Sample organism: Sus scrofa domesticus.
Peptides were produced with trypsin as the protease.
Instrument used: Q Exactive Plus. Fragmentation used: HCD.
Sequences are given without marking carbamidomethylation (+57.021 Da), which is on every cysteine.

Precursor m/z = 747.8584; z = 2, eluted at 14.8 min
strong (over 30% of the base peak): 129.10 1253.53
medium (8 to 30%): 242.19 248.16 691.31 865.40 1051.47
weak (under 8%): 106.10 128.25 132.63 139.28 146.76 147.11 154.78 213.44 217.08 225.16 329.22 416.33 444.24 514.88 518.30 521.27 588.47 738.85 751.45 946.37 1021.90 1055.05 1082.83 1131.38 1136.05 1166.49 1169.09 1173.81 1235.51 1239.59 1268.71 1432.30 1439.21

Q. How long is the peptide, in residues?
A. 13 residues.

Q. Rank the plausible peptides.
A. LKSDGESQECITK
How sure: 99%

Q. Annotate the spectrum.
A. 147.11 [y1]; 248.16 [y2]; 521.27 [y4]; 865.40 [y7]; 1051.47 [y9]; 1166.49 [y10]; 1253.53 [y11]; 691.31 [y12(2+)]; 242.19 [b2]; 329.22 [b3]; 444.24 [b4]; 129.10 [y1-18]; 1235.51 [y11-18]; 225.16 [b2-17]; 738.85 [parent-18(2+)]; 217.08 [ES internal]

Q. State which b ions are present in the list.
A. b2, b3 and b4.